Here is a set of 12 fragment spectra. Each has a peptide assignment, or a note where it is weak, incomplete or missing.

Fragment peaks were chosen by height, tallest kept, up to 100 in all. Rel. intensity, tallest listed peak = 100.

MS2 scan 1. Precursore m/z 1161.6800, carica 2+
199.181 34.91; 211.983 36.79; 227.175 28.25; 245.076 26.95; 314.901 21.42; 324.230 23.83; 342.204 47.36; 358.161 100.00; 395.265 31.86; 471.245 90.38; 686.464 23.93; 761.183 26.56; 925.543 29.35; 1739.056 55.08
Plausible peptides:
* LIDEIPIIALLATQAEGTTVIK | possible, 60%
Neutral mass: 2321.345 Da
Peak assignments: a(2) at 199.181 | b(2) at 227.175 | internal DE at 245.076 | internal IPI at 324.230 | b(3) at 342.204 | internal IDE at 358.161 | internal PIIA at 395.265 | b(4) at 471.245 | y(17) at 1739.056

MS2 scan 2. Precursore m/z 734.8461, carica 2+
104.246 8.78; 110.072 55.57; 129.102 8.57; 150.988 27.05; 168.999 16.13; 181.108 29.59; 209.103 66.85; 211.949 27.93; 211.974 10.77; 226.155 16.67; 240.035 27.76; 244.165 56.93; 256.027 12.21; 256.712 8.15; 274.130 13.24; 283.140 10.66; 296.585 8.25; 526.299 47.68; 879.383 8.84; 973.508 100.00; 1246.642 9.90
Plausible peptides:
* HAM(+15.99)GTSDNIPANPK | possible, 60%
Neutral mass: 1467.678 Da
Peak assignments: imm H at 110.072 | y(1)-H2O at 129.102 | a(2) at 181.108 | b(2) at 209.103 | y(2)-H2O at 226.155 | y(2) at 244.165 | internal PAN at 283.140 | y(5) at 526.299

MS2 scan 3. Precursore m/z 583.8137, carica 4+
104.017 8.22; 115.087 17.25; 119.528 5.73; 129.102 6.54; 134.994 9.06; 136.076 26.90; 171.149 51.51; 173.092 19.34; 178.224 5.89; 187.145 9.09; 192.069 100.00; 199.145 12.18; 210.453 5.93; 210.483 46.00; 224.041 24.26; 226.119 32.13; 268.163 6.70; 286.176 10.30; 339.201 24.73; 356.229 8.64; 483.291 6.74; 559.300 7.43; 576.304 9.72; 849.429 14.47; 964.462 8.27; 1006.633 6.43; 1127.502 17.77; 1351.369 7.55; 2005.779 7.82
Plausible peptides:
* VVAGVGVPQITAIYDC[+71.0371]ATEARK | possible, 60%
Neutral mass: 2331.226 Da
Peak assignments: y(1)-H2O at 129.102 | imm Y at 136.076 | a(2) at 171.149 | b(2) at 199.145 | internal ITA at 286.176 | internal PQI at 339.201 | b(6) at 483.291 | y(7) at 849.429 | y(8) at 964.462 | y(9) at 1127.502

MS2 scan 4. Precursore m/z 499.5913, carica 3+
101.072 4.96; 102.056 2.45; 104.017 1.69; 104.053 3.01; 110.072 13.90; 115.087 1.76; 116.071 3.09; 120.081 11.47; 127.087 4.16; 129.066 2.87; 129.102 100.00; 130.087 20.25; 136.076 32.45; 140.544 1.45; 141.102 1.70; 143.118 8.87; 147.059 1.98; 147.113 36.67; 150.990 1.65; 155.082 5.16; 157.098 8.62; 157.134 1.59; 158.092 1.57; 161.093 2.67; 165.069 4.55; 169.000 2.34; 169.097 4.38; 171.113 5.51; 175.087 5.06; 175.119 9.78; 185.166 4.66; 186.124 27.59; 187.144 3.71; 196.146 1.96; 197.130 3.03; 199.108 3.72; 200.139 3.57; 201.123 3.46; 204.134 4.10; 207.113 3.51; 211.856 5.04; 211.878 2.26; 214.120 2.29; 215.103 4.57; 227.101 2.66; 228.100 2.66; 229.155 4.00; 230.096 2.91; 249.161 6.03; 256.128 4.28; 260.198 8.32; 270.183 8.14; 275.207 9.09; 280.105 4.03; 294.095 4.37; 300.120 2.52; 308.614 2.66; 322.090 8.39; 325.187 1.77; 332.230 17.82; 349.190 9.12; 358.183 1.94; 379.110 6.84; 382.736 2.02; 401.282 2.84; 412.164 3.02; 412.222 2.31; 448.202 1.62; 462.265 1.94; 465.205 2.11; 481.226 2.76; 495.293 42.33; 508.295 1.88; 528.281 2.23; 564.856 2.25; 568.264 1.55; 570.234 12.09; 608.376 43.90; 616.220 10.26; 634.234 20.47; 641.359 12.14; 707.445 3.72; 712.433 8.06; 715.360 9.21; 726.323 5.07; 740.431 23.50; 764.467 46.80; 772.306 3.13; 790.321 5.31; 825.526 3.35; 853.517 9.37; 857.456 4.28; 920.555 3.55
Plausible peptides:
* M[+15.9949]C[+71.0371]GPTGVGVLYGKK | probable, 90%
Protein's organism: Bacillus subtilis; Neutral mass: 1495.752 Da
Peak assignments: imm M at 104.053 | internal GP-CO at 127.087 | y(1)-H2O at 129.102 | y(1)-NH3 at 130.087 | imm Y at 136.076 | y(1) at 147.113 | internal GP at 155.082 | internal GV at 157.098 | internal PT-CO at 171.113 | internal GK at 186.124 | internal PT at 199.108 | internal GVG at 214.120 | internal GPT at 256.128 | internal GVL at 270.183 | y(2) at 275.207 | a(2) at 294.095 | b(2) at 322.090 | y(3) at 332.230 | internal YGK at 349.190 | b(3) at 379.110 | y(7)++ at 382.736 | b(4)-CH4SO at 412.164 | internal PTGVG at 412.222 | y(4) at 495.293 | b(6)-CH4SO at 570.234 | y(5) at 608.376 | b(6)-H2O at 616.220 | b(6) at 634.234 | y(6) at 707.445 | b(8)-CH4SO at 726.323 | y(7) at 764.467 | b(8)-H2O at 772.306 | b(8) at 790.321 | y(9) at 920.555

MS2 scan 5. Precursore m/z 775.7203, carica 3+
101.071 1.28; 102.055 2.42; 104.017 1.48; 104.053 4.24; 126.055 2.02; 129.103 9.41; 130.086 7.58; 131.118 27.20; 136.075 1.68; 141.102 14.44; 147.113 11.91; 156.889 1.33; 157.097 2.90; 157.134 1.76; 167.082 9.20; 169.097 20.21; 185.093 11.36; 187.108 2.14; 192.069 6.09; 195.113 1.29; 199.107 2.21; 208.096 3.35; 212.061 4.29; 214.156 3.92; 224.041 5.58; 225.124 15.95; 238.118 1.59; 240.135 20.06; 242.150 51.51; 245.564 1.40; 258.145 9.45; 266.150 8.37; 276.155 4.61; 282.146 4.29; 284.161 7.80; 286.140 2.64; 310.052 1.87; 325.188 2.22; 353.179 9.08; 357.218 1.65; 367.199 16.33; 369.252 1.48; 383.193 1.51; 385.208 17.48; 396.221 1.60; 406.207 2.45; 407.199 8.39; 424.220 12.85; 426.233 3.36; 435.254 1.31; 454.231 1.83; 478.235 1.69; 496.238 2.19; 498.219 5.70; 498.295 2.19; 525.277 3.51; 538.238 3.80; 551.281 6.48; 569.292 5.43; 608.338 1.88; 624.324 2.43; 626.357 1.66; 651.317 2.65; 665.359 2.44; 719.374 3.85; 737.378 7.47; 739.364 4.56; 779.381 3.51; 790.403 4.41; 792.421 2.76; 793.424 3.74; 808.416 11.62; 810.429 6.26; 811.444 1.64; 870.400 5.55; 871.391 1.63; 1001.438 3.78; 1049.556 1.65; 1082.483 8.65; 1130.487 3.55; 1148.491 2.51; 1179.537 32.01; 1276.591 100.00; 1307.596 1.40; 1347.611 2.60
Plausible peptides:
* IQPSVTPSPAAPPSTDQLMMEK | confident, 99%
Chemical formula: C100H165N25O34S2; Precursor mass error: -0.1 ppm; Backbone bonds with an ion: 14 of 21; Protein's organism: Bacillus subtilis; Neutral mass: 2324.139 Da
Peak assignments: imm Q at 101.071 | imm E at 102.055 | imm M at 104.053 | y(1)-H2O at 129.103 | y(1)-NH3 at 130.086 | internal PA-CO at 141.102 | y(1) at 147.113 | internal PS-CO at 157.097 | internal PS-H2O at 167.082 | internal PA at 169.097 | internal PS at 185.093 | internal SV at 187.108 | internal PP at 195.113 | internal TP at 199.107 | a(2) at 214.156 | b(2)-NH3 at 225.124 | internal PAA at 240.135 | b(2) at 242.150 | y(2)-H2O at 258.145 | internal APP at 266.150 | y(2) at 276.155 | internal PSP at 282.146 | internal PSV at 284.161 | internal TPS at 286.140 | internal PSPA at 353.179 | internal TPSP at 383.193 | internal PSVT at 385.208 | y(3) at 407.199 | internal PSPAA at 424.220 | b(4) at 426.233 | internal PPSTD at 498.219 | y(4) at 538.238 | internal PSVTPS at 569.292 | b(6)-H2O at 608.338 | b(6) at 626.357 | y(5) at 651.317 | y(6) at 779.381 | b(8)-H2O at 792.421 | b(8)-NH3 at 793.424 | b(8) at 810.429 | b(11) at 1049.556 | y(9) at 1082.483 | y(10) at 1179.537 | y(11) at 1276.591 | y(12) at 1347.611

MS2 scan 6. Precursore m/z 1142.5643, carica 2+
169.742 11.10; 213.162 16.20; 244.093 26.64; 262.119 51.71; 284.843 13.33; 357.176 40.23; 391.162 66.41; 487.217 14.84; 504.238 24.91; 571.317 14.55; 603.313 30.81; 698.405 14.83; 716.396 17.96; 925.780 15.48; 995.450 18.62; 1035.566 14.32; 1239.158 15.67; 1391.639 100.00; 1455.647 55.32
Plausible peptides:
* LVFNEILPESFPYM(+15.99)NEPTK | probable, 90%
Chemical formula: C106H158N22O32S; Precursor mass error: +0.3 ppm; Backbone bonds with an ion: 5 of 18; Protein's organism: Bacillus subtilis; Neutral mass: 2283.114 Da
Peak assignments: b(2) at 213.162 | internal NEI at 357.176 | internal FNE at 391.162 | b(5) at 603.313 | b(6) at 716.396 | y(8) at 995.450 | y(12)-CH4SO at 1391.639 | y(12) at 1455.647

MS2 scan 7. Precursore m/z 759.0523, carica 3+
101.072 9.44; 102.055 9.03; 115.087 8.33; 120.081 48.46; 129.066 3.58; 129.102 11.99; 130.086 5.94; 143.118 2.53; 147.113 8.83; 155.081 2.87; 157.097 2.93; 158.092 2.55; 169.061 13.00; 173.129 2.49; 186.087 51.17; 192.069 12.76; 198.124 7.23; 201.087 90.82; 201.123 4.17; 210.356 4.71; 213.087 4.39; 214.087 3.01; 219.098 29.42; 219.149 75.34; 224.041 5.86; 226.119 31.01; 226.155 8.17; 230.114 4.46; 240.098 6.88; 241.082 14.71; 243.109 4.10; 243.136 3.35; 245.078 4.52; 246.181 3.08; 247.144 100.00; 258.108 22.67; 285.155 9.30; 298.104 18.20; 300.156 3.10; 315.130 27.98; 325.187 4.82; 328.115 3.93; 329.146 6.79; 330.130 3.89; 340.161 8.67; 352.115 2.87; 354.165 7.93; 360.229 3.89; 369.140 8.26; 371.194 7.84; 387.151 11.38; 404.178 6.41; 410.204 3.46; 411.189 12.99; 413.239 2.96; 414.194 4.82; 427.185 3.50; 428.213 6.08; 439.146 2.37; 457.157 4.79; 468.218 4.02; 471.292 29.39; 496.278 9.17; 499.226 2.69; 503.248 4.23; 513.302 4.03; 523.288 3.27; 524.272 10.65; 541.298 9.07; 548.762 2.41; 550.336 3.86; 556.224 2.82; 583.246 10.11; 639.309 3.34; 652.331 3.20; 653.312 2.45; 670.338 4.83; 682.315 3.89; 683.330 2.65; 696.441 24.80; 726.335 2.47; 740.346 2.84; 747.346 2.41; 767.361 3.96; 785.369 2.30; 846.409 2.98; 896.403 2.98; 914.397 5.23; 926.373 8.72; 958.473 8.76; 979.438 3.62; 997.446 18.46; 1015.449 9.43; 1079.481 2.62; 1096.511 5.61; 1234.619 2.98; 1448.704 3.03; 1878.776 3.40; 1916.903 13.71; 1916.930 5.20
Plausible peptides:
* FVIPQNQDVEDFM(+15.99)PKPQVK | probable, 90%
Chemical formula: C103H159N25O31S; Precursor mass error: -0.2 ppm; Backbone bonds with an ion: 8 of 18; Protein's organism: Bacillus subtilis; Neutral mass: 2274.135 Da
Peak assignments: imm Q at 101.072 | imm E at 102.055 | imm F at 120.081 | y(1)-H2O at 129.102 | y(1)-NH3 at 130.086 | y(1) at 147.113 | a(2) at 219.149 | y(2) at 246.181 | b(2) at 247.144 | internal PQV at 325.187 | internal PQN at 340.161 | b(3) at 360.229 | internal PQNQ at 468.218 | y(4) at 471.292 | internal PKPQV at 550.336 | internal PQNQD at 583.246 | y(16)+++ at 639.309 | internal PQNQDV at 682.315 | y(6) at 696.441 | y(16)++ at 958.473 | y(10) at 1234.619 | y(12) at 1448.704

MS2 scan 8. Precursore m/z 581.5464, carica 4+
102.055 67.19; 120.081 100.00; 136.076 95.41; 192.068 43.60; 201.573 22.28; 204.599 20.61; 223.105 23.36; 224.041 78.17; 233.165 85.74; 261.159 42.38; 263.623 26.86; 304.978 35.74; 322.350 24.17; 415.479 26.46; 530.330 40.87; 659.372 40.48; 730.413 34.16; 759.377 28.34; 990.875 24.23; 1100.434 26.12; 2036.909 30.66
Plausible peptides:
* FIVGPC[+71.0371]AVESYEQVAEVAAAAK | possible, 60%
Neutral mass: 2322.156 Da
Peak assignments: imm E at 102.055 | imm F at 120.081 | imm Y at 136.076 | a(2) at 233.165 | b(2) at 261.159 | y(6) at 530.330 | y(7) at 659.372 | y(8) at 730.413

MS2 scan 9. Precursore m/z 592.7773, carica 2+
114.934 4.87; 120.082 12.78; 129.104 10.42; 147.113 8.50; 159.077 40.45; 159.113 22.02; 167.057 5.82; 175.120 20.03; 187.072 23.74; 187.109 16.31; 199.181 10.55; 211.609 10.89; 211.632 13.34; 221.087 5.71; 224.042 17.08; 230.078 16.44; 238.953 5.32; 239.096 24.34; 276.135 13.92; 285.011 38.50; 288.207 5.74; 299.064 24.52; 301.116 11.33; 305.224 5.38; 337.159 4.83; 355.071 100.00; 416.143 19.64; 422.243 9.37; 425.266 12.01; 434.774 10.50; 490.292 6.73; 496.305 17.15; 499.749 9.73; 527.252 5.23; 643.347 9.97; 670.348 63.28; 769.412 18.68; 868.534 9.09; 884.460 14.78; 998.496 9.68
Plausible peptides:
* DANDVC[+71.0371]AHIR | probable, 90%
Protein's organism: Bacillus subtilis; Neutral mass: 1183.540 Da
Peak assignments: a(2) at 159.077 | y(1) at 175.120 | b(2) at 187.072 | y(2) at 288.207 | b(3) at 301.116 | b(4) at 416.143 | y(3) at 425.266 | y(4) at 496.305 | y(8)++ at 499.749 | y(5) at 670.348 | y(6) at 769.412 | y(7) at 884.460 | y(8) at 998.496

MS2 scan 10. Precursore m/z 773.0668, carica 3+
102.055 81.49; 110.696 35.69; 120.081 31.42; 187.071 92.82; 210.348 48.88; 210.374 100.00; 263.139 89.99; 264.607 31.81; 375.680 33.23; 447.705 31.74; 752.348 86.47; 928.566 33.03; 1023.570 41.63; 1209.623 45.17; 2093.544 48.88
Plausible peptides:
* IPILTQDEIGELATAFNQMGR | possible, 60%
Neutral mass: 2316.179 Da
Peak assignments: imm E at 102.055 | imm F at 120.081 | y(6) at 752.348 | b(9) at 1023.570 | b(11) at 1209.623

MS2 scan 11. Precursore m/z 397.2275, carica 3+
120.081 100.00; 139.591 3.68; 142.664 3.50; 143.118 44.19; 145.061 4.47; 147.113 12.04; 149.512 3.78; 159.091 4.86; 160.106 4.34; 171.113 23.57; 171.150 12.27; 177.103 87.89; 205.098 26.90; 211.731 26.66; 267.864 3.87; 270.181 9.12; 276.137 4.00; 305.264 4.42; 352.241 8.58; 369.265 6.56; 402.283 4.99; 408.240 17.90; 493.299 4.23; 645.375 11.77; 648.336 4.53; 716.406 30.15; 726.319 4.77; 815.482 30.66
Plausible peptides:
* GFAVVANEVRK | confident, 99%
Chemical formula: C53H88N16O15; Precursor mass error: -0.7 ppm; Backbone bonds with an ion: 7 of 10; Protein's organism: Bacillus subtilis; Neutral mass: 1188.661 Da
Peak assignments: imm F at 120.081 | internal AV-CO at 143.118 | y(1) at 147.113 | internal AV at 171.113 | a(2) at 177.103 | b(2) at 205.098 | internal AVV at 270.181 | b(3) at 276.137 | y(3) at 402.283 | y(7)++ at 408.240 | y(9)++ at 493.299 | y(5) at 645.375 | y(6) at 716.406 | y(7) at 815.482

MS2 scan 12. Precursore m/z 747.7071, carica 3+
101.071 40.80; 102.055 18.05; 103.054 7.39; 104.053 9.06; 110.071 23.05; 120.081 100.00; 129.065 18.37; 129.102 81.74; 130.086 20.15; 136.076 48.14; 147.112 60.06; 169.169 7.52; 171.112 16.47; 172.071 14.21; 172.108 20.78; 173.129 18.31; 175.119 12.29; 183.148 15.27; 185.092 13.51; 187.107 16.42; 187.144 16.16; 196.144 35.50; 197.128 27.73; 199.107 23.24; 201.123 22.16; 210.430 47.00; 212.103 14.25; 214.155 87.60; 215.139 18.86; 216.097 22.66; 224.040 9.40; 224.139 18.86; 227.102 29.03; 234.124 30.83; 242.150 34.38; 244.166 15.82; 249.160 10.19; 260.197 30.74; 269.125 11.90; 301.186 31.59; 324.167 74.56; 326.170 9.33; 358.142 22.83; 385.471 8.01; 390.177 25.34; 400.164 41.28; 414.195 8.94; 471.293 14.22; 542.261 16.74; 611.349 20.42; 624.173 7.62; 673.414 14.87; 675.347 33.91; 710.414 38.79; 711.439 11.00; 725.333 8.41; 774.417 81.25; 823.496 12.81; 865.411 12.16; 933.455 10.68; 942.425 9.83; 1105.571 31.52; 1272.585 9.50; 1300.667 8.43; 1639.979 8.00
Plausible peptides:
* GGPGMPEMLAPTSQIVGM(+15.99)GLGPK | probable, 90%
Chemical formula: C96H161N25O30S3; Precursor mass error: -0.4 ppm; Backbone bonds with an ion: 9 of 22; Protein's organism: Bacillus subtilis; Neutral mass: 2240.099 Da
Peak assignments: imm Q at 101.071 | imm E at 102.055 | imm M at 104.053 | y(1)-H2O at 129.102 | y(1)-NH3 at 130.086 | y(1) at 147.112 | b(3) at 212.103 | y(2) at 244.166 | b(4) at 269.125 | y(3) at 301.186 | internal MPE at 358.142 | b(5) at 400.164 | internal PTSQ at 414.195 | y(5) at 471.293 | internal PEMLA at 542.261 | y(7)-CH4SO at 611.349 | y(7) at 675.347 | y(8)-CH4SO at 710.414 | y(8) at 774.417

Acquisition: Source organism: Bacillus subtilis subsp. subtilis str. 168. Digestion: trypsin. The data come from Q Exactive.